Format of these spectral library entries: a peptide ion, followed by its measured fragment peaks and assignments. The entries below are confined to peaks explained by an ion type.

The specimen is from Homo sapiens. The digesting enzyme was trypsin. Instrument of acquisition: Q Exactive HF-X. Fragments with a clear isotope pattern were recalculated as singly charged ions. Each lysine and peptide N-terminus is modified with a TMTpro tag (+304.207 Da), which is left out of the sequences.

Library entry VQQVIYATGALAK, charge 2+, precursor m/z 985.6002
{136.076, 5} = immonium Y
{257.125, 7} = int QQ
{305.214, 53} = intact tag
{356.193, 8} = int QQV
{376.288, 32} = a1
{404.284, 77} = b1
{451.320, 88} = y1
{504.347, 5} = a2
{522.358, 44} = y2
{532.343, 43} = b2
{632.406, 13} = a3
{635.442, 27} = y3
{660.401, 77} = b3
{706.480, 10} = y4
{731.475, 21} = a4
{759.470, 100} = b4
{763.501, 32} = y5
{844.561, 5} = a5
{864.549, 34} = y6
{872.554, 79} = b5
{935.586, 14} = y7
{936.589, 17} = y7 iso1
{1007.622, 6} = a6
{1035.619, 43} = b6
{1098.650, 35} = y8
{1106.656, 21} = b7
{1207.703, 12} = b8
{1246.712, 4} = b9-H2O
{1264.722, 5} = b9
{1310.802, 8} = y10
Match confidence: very high

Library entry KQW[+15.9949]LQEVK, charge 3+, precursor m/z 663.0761
{305.214, 49} = intact tag
{451.321, 100} = y1
{550.390, 41} = y2
{661.422, 8} = y3-H2O
{679.432, 35} = y3
{737.517, 43} = b1
{789.481, 8} = y4-H2O
{790.465, 15} = y4-NH3
{807.492, 32} = y4
{837.581, 20} = a2
{865.576, 47} = b2
{920.575, 14} = y5
{1039.653, 11} = a3
{1067.651, 41} = b3
{1104.639, 23} = y6-H2O
{1180.737, 21} = b4
{1233.684, 8} = y7-NH3
{1250.713, 8} = y7
{1308.795, 24} = b5
{1437.837, 37} = b6
{1536.903, 9} = b7
Match confidence: high

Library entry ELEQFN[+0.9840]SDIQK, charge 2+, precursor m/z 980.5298
{305.214, 57} = intact tag
{406.262, 16} = a1
{434.257, 85} = b1
{451.320, 100} = y1
{519.346, 12} = a2
{547.342, 38} = b2
{562.352, 16} = y2-NH3
{579.379, 41} = y2
{648.388, 9} = a3
{676.385, 71} = b3
{692.463, 49} = y3
{776.447, 14} = a4
{804.444, 76} = b4
{807.489, 17} = y4
{894.523, 81} = y5
{923.516, 16} = a5
{951.512, 43} = b5
{992.523, 7} = y6-NH3
{1009.549, 64} = y6
{1066.539, 67} = b6
{1153.568, 8} = b7
{1156.619, 18} = y7
{1268.597, 44} = b8
{1381.680, 14} = b9
{1509.742, 13} = b10
{1526.794, 8} = y10
{1960.052, 73} = prec
Match confidence: very high

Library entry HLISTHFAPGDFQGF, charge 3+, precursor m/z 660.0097
{110.072, 58} = immonium H
{120.081, 100} = immonium F
{155.082, 2} = int PG
{166.086, 28} = y1
{186.087, 2} = int QG
{223.108, 13} = y2
{257.141, 3} = int HF-CO
{270.109, 22} = int PGD
{276.134, 2} = int FQ
{278.183, 3} = b2(2+)
{285.135, 2} = int HF
{305.214, 7} = intact tag
{326.146, 2} = int STH
{333.156, 5} = y3-H2O
{341.146, 3} = int APGD
{414.278, 2} = a1
{417.177, 2} = int PGDF
{442.274, 15} = b1
{488.288, 7} = b6-H2O(2+)
{555.358, 14} = b2
{668.442, 14} = b3
{737.464, 5} = b4-H2O
{755.475, 6} = b4
{838.512, 18} = b5-H2O
{856.523, 14} = b5
{965.586, 30} = a6
{975.572, 2} = b6-H2O
{993.581, 31} = b6
{1112.655, 17} = a7
{1140.650, 26} = b7
{1183.691, 2} = a8
{1193.673, 4} = b8-H2O
{1211.687, 26} = b8
{1480.789, 12} = b11
Match confidence: very high

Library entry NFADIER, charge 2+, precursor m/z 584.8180
{112.087, 8} = immonium R-NH3
{120.081, 6} = immonium F
{157.109, 3} = y1-H2O
{158.093, 14} = y1-NH3
{175.119, 100} = y1
{215.139, 3} = int IE-CO
{243.134, 5} = int IE
{287.135, 8} = y2-NH3
{304.162, 6} = y2
{305.214, 4} = intact tag
{334.140, 8} = int FAD
{400.219, 4} = y3-NH3
{417.246, 77} = y3
{419.258, 12} = b1
{515.247, 5} = y4-NH3
{532.273, 6} = y4
{538.331, 4} = a2
{566.327, 11} = b2
{603.310, 3} = y5
{637.365, 6} = b3
{750.379, 8} = y6
{752.391, 47} = b4
{865.476, 4} = b5
{1168.629, 31} = prec
Match confidence: very high